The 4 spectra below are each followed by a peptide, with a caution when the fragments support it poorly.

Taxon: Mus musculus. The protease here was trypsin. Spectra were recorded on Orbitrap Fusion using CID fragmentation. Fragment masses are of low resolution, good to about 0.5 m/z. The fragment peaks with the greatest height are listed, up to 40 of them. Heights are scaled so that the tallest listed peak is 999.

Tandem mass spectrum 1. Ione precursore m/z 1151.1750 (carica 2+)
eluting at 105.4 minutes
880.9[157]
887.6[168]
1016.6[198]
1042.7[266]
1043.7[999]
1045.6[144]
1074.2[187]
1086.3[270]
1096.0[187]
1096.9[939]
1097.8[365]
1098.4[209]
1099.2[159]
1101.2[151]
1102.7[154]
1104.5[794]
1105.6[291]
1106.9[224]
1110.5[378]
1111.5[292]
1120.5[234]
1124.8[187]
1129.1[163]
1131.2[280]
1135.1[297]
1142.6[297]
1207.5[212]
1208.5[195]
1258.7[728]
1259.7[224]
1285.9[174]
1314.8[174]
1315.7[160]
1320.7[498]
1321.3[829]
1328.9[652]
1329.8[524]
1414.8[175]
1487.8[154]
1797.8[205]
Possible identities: {"[TMT6plex]-NK[TMT6plex]LNDLEEALQQAK[TMT6plex]": 0.90}
Molecular formula: C92[13C]12H176N23[15N]3O31
Organism: Homo sapiens
Residues the ladder does not order: N1-L3, N4-D5, L6-E7, A9-K14
Explained peaks: y6 at 887.6, y7 at 1016.6, b5 at 1043.7, y9 at 1258.7, y9 iso1 at 1259.7, b7 at 1285.9, b8 at 1414.8, y11 at 1487.8

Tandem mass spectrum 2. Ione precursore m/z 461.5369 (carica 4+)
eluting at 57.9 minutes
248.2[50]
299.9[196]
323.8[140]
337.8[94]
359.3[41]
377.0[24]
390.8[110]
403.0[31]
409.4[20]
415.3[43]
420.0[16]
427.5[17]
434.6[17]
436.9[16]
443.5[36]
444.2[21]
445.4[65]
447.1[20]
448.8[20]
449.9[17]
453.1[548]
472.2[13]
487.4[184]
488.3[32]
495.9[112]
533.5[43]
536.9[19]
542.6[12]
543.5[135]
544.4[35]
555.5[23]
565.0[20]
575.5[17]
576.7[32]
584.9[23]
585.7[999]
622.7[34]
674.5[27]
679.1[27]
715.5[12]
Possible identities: {"[TMT6plex]-VTIMPK[TMT6plex]DIQLAR": 0.99}
Molecular formula: C77[13C]8H149N19[15N]2O21S
Residues the ladder does not order: V1-I3, P5-K6, L10-R12
Explained peaks: b4(2+) at 337.8, y3 at 359.3, y8(3+) at 390.8, y4 at 487.4, y4 iso1 at 488.3, b3 at 543.5, b3 iso1 at 544.4, b6(2+) at 565.0, y8(2+) at 585.7, b7(2+) at 622.7, b4 at 674.5, b8(2+) at 679.1, y6 at 715.5

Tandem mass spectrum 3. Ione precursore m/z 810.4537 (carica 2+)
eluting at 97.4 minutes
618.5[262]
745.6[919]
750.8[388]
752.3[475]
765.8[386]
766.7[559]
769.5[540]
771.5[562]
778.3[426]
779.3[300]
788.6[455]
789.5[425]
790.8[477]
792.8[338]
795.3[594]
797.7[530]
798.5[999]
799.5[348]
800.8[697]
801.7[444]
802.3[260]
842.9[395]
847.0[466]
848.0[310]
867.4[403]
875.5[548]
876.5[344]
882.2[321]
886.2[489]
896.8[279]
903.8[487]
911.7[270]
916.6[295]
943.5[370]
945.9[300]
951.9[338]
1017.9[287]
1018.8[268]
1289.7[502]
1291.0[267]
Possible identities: {"[TMT6plex]-TWTAADTAALITR": 0.90}
Molecular formula: C69[13C]4H119N18[15N]O22
Residues the ladder does not order: W2-T3, A4-D6, T7-R13
Explained peaks: b3 at 618.5, y7 at 745.6, p-NH3(2+) at 802.3, b6 at 875.5, b6 iso1 at 876.5, y12 at 1289.7

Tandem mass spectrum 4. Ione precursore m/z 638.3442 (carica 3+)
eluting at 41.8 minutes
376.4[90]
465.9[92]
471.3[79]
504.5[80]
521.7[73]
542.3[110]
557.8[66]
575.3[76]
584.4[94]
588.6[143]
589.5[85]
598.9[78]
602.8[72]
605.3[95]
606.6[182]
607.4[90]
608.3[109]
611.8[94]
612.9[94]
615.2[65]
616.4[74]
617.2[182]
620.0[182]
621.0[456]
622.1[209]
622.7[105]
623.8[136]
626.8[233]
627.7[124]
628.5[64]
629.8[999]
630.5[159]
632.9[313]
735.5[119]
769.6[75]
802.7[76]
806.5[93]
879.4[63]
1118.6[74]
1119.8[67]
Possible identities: {"[TMT6plex]-EGEEQLQTQHQK[TMT6plex]": 0.45}
Explained peaks: y1 at 376.4, y2 at 504.5